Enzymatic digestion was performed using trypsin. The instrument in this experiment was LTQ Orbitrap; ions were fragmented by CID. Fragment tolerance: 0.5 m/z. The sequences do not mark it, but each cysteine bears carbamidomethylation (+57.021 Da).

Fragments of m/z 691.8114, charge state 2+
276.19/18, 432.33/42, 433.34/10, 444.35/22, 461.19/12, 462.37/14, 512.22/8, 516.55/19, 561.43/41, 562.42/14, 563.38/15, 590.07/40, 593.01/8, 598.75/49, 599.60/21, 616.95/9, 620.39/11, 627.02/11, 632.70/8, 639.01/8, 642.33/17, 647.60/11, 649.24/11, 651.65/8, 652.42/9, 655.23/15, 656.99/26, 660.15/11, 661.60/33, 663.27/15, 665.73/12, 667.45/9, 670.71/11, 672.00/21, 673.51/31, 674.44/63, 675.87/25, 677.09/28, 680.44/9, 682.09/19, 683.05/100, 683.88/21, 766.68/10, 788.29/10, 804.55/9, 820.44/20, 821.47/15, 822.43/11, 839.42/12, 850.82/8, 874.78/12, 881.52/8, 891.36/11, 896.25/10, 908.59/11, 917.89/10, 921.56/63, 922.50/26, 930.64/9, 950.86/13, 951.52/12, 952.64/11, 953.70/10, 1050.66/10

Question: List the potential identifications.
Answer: {"ADFQTCVEWAR": "firm, 98%"}

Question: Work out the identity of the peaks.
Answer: y3 at 432.33; y4 at 561.43; y6 at 820.44; y7 at 921.56; y9++ at 598.75; b4 at 462.37; b5 at 563.38; b8 at 951.52; y9-H2O++ at 590.07; b4-H2O at 444.35; p-H2O++ at 683.05; y3 isotope at 433.34; y4 isotope at 562.42; y7 isotope at 922.50

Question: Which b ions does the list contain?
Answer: b4, b5 and b8.

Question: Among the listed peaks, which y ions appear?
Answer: y3, y4, y6, y7 and y9.